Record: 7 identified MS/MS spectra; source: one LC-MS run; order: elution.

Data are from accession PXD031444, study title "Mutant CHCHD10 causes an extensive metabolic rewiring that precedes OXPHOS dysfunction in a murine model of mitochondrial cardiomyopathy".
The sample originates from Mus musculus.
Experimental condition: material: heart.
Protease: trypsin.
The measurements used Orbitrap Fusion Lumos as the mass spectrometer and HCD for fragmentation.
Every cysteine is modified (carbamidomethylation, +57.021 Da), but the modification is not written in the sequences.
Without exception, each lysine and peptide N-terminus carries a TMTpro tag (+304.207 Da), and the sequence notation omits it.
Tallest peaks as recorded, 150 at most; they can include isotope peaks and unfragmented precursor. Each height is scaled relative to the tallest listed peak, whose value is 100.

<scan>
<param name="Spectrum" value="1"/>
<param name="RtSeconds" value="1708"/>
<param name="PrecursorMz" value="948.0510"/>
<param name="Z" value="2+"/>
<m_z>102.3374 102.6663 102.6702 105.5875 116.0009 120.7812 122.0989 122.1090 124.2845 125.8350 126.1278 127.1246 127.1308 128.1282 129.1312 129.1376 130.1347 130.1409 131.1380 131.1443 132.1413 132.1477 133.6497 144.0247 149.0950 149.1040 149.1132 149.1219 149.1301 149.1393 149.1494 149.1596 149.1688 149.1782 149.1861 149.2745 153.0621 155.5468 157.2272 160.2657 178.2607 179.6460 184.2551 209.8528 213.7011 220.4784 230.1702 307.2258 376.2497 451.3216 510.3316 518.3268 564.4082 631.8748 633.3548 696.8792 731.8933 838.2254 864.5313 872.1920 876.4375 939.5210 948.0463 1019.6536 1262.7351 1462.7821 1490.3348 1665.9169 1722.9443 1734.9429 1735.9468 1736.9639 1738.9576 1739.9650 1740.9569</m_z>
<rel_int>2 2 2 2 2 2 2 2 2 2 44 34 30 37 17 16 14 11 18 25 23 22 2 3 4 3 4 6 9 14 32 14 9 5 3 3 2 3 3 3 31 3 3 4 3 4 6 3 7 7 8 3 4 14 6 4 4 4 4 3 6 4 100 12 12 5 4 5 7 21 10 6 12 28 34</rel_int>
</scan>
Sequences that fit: {"AAADQDREAVLK": "99%"}
Ions assigned:
parent^2+	948.0463
tag reporter	126.1278
tag reporter	128.1282
tag reporter	127.1246
tag reporter	127.1308
tag reporter	131.1443
tag reporter	132.1413
tag reporter	132.1477
tag reporter	131.1380
tag reporter	129.1312
tag reporter	129.1376
tag reporter	130.1347
y8^2+	631.8748
y6	1019.6536
y8	1262.7351
tag reporter	130.1409
y6^2+	510.3316
y1	451.3216
b1	376.2497
b4	633.3548
b6	876.4375
y2	564.4082
b3	518.3268

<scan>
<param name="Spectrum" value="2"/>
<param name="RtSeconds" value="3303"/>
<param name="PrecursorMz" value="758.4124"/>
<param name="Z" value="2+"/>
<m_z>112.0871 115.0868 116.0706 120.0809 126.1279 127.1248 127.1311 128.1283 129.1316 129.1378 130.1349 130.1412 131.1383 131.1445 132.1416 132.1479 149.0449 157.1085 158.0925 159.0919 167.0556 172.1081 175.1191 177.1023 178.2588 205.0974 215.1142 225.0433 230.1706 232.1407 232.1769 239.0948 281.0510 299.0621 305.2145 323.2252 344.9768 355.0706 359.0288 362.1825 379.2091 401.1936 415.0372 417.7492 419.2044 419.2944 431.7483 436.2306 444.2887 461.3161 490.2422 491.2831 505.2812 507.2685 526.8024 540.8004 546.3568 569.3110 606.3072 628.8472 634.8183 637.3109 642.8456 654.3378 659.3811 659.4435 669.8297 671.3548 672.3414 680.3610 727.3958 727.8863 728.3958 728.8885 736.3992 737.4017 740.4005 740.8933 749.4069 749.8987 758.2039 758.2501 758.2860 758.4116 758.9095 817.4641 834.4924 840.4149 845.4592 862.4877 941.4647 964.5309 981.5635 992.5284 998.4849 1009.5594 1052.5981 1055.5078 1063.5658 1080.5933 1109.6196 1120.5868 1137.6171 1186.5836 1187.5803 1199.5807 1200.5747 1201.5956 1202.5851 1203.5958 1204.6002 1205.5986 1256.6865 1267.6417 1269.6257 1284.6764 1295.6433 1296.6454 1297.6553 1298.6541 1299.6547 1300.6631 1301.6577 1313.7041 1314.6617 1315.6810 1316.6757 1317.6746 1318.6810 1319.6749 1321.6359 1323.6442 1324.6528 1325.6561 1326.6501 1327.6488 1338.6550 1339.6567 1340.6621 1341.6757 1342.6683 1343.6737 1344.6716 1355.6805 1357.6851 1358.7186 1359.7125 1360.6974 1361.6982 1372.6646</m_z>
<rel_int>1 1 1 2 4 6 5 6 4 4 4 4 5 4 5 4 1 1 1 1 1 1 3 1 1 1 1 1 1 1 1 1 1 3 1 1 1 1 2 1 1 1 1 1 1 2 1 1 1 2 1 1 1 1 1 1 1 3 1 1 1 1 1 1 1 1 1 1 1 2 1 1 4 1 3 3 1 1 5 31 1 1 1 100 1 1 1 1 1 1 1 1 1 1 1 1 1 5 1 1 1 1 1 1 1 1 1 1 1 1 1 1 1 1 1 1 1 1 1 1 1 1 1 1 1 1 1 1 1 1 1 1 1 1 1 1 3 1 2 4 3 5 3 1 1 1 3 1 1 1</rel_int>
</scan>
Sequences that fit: {"RGGTWFAGFGR": "99%"}
Ions assigned:
parent^2+	758.4116
parent-NH3^2+	749.8987
tag reporter	127.1248
tag reporter	128.1283
y10	1055.5078
tag reporter	127.1311
tag reporter	132.1416
parent-H2O^2+	749.4069
tag reporter	131.1383
tag reporter	130.1349
tag reporter	129.1378
tag reporter	126.1279
tag reporter	131.1445
tag reporter	129.1316
tag reporter	130.1412
tag reporter	132.1479
y1	175.1191
b8^2+	569.3110
b1	461.3161
F immonium	120.0809
b8	1137.6171
a7	1052.5981
a9	1256.6865
b9^2+	642.8456
b7^2+	540.8004
b10^2+	671.3548
b5-NH3	845.4592
b6^2+	505.2812
a6	981.5635
y1-NH3	158.0925
y7	840.4149
y2-NH3	215.1142
b4-NH3	659.3811
y4	436.2306
R-NH3 immonium	112.0871
y6	654.3378
y9	998.4849
y5	507.2685
b6-NH3	992.5284
b8-NH3	1120.5868
b7	1080.5933
b6	1009.5594
cleaved tag	305.2145
y2	232.1407
b7-NH3	1063.5658
y3-NH3	362.1825
y4-NH3	419.2044
b9	1284.6764
a5	834.4924
a8	1109.6196
W immonium	159.0919
y1-H2O	157.1085
b5	862.4877
parent^2+ isotope	758.9095
b5^2+	431.7483
y5-NH3	490.2422
y8	941.4647
internal GF-CO	177.1023
y3	379.2091
internal GF	205.0974
y6-NH3	637.3109

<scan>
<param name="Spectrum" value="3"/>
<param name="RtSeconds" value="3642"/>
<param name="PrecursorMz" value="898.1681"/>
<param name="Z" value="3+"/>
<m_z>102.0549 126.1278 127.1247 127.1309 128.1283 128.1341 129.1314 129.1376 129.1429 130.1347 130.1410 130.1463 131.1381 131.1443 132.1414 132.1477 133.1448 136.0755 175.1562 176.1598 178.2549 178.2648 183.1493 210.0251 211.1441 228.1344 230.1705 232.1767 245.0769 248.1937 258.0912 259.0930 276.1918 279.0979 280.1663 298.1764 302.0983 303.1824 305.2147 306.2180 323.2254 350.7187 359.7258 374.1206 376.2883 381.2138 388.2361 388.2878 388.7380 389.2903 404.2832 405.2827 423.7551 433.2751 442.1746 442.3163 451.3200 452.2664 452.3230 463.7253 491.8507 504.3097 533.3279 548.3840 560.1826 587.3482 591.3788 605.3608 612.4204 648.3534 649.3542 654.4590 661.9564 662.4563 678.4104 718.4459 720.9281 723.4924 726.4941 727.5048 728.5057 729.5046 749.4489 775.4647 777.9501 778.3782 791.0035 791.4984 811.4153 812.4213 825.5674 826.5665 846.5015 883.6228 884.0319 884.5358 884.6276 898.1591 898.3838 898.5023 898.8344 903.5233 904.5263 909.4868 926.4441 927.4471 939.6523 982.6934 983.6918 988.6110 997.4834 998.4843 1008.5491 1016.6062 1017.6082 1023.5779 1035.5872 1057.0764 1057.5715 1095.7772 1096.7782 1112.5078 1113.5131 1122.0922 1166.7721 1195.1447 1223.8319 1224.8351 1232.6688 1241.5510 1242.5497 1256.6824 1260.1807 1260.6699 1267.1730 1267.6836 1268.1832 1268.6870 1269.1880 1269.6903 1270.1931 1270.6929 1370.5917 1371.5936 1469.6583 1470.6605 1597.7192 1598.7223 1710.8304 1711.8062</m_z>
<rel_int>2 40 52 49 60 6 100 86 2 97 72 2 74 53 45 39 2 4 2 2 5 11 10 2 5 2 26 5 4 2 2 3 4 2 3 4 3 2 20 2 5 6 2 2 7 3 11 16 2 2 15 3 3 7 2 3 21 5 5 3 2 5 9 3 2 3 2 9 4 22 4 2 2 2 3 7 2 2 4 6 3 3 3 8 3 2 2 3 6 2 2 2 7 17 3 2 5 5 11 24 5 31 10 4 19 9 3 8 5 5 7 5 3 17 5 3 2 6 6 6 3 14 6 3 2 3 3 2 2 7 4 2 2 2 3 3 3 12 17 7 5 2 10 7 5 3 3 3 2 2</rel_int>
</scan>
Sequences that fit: {"VEDYDADEEVQLVKK": "99%"}
Ions assigned:
tag reporter	129.1314
tag reporter	130.1347
tag reporter	129.1376
tag reporter	131.1381
tag reporter	130.1410
tag reporter	128.1283
tag reporter	131.1443
tag reporter	127.1247
tag reporter	127.1309
tag reporter	132.1414
tag reporter	126.1278
tag reporter	132.1477
b3	648.3534
y1	451.3200
cleaved tag	305.2147
b5	926.4441
y2	883.6228
b1	404.2832
b7	1112.5078
b9	1370.5917
b5 isotope	927.4471
b2	533.3279
y3	982.6934
b9 isotope	1371.5936
b6	997.4834
b8	1241.5510
a1	376.2883
b7 isotope	1113.5131
tag reporter	128.1341
b4	811.4153
y4	1095.7772
b10	1469.6583
y3 isotope	983.6918
b6 isotope	998.4843
y2 isotope	884.6276
y1 isotope	452.3230
y5^2+	612.4204
b3 isotope	649.3542
b8 isotope	1242.5497
Y immonium	136.0755
y5	1223.8319
b10 isotope	1470.6605
b1 isotope	405.2827
y2^2+	442.3163
y8^2+ isotope	791.4984
internal DAD	302.0983
y10^2+	884.0319
b11	1597.7192
y4 isotope	1096.7782
b11 isotope	1598.7223
y6^2+	661.9564
y8^2+	791.0035
internal DEE	374.1206
tag reporter	129.1429
E immonium	102.0549
cleaved tag isotope	306.2180
y10^2+ isotope	884.5358
tag reporter	133.1448
b4 isotope	812.4213
y3^2+	491.8507
y6^2+ isotope	662.4563
tag reporter	130.1463
y5 isotope	1224.8351

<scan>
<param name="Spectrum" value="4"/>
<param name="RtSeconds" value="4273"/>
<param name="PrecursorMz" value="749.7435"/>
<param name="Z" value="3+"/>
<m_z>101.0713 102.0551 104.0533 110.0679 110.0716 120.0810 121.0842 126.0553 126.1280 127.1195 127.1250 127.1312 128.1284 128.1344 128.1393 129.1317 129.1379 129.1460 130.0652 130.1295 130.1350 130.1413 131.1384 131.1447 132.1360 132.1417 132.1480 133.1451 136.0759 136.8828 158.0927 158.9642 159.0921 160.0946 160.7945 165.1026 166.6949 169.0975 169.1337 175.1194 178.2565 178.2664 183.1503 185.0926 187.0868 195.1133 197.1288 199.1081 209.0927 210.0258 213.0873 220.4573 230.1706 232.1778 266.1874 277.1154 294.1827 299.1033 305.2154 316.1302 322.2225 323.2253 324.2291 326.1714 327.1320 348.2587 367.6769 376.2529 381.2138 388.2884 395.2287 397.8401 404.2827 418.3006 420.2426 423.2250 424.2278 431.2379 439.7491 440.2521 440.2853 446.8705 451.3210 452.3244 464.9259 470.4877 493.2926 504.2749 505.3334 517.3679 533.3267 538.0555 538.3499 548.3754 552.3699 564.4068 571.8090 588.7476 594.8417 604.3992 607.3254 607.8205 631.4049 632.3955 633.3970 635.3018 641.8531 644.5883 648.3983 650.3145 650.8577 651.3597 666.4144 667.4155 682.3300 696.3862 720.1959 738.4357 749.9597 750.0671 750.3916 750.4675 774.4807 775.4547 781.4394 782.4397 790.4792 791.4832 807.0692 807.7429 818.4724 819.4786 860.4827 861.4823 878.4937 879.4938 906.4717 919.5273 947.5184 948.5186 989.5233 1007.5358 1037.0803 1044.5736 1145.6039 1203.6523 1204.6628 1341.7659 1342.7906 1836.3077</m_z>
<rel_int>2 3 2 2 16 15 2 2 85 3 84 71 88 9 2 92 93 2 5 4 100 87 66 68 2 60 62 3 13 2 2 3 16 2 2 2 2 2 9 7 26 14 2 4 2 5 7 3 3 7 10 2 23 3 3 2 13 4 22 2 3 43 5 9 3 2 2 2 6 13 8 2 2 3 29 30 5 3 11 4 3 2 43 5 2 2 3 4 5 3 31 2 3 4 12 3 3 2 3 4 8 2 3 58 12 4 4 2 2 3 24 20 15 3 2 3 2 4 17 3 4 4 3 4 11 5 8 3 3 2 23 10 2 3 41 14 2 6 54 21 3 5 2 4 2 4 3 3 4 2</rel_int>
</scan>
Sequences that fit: {"DIVWEPPVEPDNTK": "99%"}
Ions assigned:
tag reporter	130.1350
tag reporter	129.1379
tag reporter	129.1317
tag reporter	128.1284
tag reporter	130.1413
tag reporter	126.1280
tag reporter	127.1250
tag reporter	127.1312
tag reporter	131.1447
tag reporter	131.1384
tag reporter	132.1480
tag reporter	132.1417
b3	632.3955
b5	947.5184
y1	451.3210
y5	878.4937
b2	533.3267
internal EPPV	423.2250
b1	420.2426
y9^2+	650.8577
b4	818.4724
cleaved tag	305.2154
b5 isotope	948.5186
y9^2+ isotope	651.3597
W immonium	159.0921
y3	666.4144
y5 isotope	879.4938
internal PPV	294.1827
b3 isotope	633.3970
y2	552.3699
y5^2+	439.7491
y4	781.4394
internal PD	213.0873
b4 isotope	819.4786
internal PVE	326.1714
tag reporter	128.1344
internal PV-CO	169.1337
a4	790.4792
internal PV	197.1288
a5	919.5273
internal EPPV isotope	424.2278
y1 isotope	452.3244
y4 isotope	782.4397
a2	505.3334
internal PP	195.1133
y6	1007.5358
internal PPVEPD	635.3018
tag reporter	130.1295
y8	1203.6523
b6	1044.5736
internal PD-CO	185.0926
a3	604.3992
y6^2+	504.2749
y9-H2O^2+	641.8531
y5^2+ isotope	440.2521
y8 isotope	1204.6628
internal PDN	327.1320
y3 isotope	667.4155
y5-NH3^2+	431.2379
E immonium	102.0551
y6-H2O	989.5233
a4 isotope	791.4832
tag reporter	127.1195
tag reporter	133.1451
tag reporter	132.1360
y5-H2O	860.4827
W immonium isotope	160.0946
y3-H2O	648.3983
internal WE	316.1302
tag reporter	129.1460
tag reporter	128.1393

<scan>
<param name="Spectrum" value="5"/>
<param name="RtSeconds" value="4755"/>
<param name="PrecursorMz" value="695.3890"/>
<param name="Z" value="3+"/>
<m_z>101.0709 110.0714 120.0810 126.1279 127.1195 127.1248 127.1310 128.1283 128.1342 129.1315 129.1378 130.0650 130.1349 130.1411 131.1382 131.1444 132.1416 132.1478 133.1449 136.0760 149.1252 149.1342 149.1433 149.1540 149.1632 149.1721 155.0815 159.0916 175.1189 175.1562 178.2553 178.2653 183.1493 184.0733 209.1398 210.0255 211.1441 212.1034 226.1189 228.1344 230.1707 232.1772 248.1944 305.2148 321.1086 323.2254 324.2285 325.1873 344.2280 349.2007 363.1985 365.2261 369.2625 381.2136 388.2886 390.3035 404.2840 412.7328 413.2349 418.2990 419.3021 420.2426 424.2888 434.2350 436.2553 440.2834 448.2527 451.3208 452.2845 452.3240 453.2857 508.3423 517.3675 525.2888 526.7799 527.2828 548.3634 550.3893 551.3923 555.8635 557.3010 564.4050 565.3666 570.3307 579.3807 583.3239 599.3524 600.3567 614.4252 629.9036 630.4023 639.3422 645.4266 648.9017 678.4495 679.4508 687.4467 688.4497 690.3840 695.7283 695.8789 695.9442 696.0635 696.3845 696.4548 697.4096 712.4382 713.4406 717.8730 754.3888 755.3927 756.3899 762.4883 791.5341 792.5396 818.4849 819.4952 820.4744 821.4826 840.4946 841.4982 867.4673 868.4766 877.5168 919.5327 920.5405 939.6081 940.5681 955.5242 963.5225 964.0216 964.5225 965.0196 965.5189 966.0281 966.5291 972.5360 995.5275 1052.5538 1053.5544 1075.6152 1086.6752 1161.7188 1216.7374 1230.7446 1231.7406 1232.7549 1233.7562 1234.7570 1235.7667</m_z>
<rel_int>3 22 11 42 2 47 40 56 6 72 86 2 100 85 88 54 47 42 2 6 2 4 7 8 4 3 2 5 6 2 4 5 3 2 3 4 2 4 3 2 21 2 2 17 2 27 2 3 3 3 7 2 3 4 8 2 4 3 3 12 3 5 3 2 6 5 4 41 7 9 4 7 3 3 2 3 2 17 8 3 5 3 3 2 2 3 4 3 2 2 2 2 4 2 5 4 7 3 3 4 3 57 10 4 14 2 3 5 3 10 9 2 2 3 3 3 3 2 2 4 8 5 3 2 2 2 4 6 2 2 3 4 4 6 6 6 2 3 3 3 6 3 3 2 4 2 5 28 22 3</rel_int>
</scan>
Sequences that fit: {"MFGNLQGLTMHVK": "90%"}
Ions assigned:
tag reporter	130.1349
tag reporter	131.1382
tag reporter	129.1378
tag reporter	130.1411
tag reporter	129.1315
tag reporter	128.1283
tag reporter	131.1444
tag reporter	127.1248
tag reporter	132.1416
tag reporter	132.1478
tag reporter	126.1279
y1	451.3208
tag reporter	127.1310
H immonium	110.0714
cleaved tag	305.2148
y2	550.3893
F immonium	120.0810
b4	754.3888
y1 isotope	452.3240
b4 isotope	755.3927
y2 isotope	551.3923
y3	687.4467
b1	436.2553
tag reporter	128.1342
b5	867.4673
b5 isotope	868.4766
y3^2+	344.2280
b6	995.5275
y3 isotope	688.4497
Q immonium	101.0709
y4	818.4849
b7 isotope	1053.5544
b2	583.3239
b7	1052.5538
y4 isotope	819.4952
b4 2nd isotope	756.3899
y5	919.5327
tag reporter	133.1449
tag reporter	127.1195
y5 isotope	920.5405

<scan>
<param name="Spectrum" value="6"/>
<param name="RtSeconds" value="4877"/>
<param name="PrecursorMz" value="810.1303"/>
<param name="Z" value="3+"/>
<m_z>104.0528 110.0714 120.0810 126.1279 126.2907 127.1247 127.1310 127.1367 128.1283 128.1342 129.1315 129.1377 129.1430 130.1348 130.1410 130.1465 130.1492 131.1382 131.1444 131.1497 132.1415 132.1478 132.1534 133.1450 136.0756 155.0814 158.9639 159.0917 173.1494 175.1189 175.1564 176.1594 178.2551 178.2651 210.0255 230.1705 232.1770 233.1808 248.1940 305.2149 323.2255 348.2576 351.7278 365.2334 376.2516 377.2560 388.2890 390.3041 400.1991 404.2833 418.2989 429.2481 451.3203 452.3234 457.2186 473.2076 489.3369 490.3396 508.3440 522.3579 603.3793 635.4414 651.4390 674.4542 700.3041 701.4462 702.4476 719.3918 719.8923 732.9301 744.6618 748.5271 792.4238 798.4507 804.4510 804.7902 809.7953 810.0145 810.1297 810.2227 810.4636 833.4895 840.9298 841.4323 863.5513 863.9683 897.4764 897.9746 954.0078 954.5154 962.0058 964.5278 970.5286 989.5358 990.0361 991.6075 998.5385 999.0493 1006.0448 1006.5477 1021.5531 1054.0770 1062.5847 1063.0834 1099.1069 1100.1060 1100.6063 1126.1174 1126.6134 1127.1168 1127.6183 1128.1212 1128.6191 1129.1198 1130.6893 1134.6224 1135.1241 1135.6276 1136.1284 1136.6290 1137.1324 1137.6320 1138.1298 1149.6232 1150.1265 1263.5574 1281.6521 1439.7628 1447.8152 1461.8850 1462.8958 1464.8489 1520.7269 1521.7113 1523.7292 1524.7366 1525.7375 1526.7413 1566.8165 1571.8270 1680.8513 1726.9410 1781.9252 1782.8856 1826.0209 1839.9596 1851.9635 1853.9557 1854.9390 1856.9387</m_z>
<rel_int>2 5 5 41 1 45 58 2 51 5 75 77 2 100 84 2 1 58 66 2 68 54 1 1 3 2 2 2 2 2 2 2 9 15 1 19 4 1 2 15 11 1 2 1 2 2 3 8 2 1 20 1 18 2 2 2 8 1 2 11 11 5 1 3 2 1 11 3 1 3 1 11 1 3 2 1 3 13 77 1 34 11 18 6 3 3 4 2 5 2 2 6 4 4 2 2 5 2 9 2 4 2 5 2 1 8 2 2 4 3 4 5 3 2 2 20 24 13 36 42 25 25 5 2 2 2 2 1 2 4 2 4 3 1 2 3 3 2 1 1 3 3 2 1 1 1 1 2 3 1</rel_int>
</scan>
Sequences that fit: {"LANVMMGPYRQDLLAK": "99%"}
Ions assigned:
tag reporter	130.1348
tag reporter	130.1410
parent^3+	810.1297
tag reporter	129.1377
tag reporter	129.1315
tag reporter	132.1415
tag reporter	131.1444
tag reporter	127.1310
tag reporter	131.1382
tag reporter	132.1478
tag reporter	128.1283
tag reporter	127.1247
tag reporter	126.1279
parent^3+ isotope	810.4636
b1	418.2989
y1	451.3203
b12^2+	840.9298
cleaved tag	305.2149
b4	702.4476
y2	522.3579
b3	603.3793
b5	833.4895
y4	748.5271
y15^2+	1006.0448
b2	489.3369
a1	390.3041
b6	964.5278
b12^2+ isotope	841.4323
y3	635.4414
tag reporter	128.1342
b14^2+	954.0078
y14^2+	970.5286
b13^2+	897.4764
y10	1464.8489
b15^2+	989.5358
b7	1021.5531
b12	1680.8513
y12^2+	863.9683
a4	674.4542
y12	1726.9410
y10^2+	732.9301
y11^2+	798.4507
Y immonium	136.0756
y5	863.5513
b10^2+	719.3918
y7-NH3	1130.6893
b14^2+ isotope	954.5154
parent-NH3^3+	804.4510
internal GP	155.0814
tag reporter	129.1430
b15^2+ isotope	990.0361
tag reporter	130.1465
y15^2+ isotope	1006.5477
y1 isotope	452.3234
y10-NH3	1447.8152
tag reporter	127.1367
y6	991.6075
b13^2+ isotope	897.9746
y14-NH3^2+	962.0058
tag reporter	131.1497
M immonium	104.0528
tag reporter	132.1534
parent-NH3^3+ isotope	804.7902
b2 isotope	490.3396
tag reporter	133.1450
y13	1826.0209
b10^2+ isotope	719.8923

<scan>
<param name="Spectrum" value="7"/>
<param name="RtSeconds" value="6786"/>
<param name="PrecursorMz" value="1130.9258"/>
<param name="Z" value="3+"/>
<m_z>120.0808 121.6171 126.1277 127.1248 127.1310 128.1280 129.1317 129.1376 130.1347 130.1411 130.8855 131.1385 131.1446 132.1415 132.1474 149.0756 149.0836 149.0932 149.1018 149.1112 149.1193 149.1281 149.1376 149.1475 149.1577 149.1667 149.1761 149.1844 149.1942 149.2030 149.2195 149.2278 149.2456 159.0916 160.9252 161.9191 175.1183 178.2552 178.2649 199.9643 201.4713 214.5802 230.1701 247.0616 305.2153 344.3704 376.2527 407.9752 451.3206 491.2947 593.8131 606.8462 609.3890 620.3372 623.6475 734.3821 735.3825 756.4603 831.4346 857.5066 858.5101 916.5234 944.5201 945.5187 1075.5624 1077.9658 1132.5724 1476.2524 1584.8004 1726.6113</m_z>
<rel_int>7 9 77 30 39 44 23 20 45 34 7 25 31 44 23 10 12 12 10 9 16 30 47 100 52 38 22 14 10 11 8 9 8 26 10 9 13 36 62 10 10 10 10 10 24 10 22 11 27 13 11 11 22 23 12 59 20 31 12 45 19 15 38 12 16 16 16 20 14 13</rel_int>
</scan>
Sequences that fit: {"WENPLMGWASTADPLSNM[+15.9949]VLTFSAK": "90%"}
Ions assigned:
tag reporter	126.1277
b3	734.3821
tag reporter	130.1347
y5	857.5066
tag reporter	128.1280
tag reporter	132.1415
tag reporter	127.1310
b5	944.5201
tag reporter	130.1411
tag reporter	131.1446
y4	756.4603
tag reporter	127.1248
y1	451.3206
W immonium	159.0916
tag reporter	131.1385
cleaved tag	305.2153
tag reporter	129.1317
tag reporter	132.1474
b2	620.3372
y3	609.3890
tag reporter	129.1376
b3 isotope	735.3825
y5 isotope	858.5101
b7	1132.5724
b6	1075.5624
a5	916.5234
b1	491.2947
b5 isotope	945.5187
b4	831.4346
F immonium	120.0808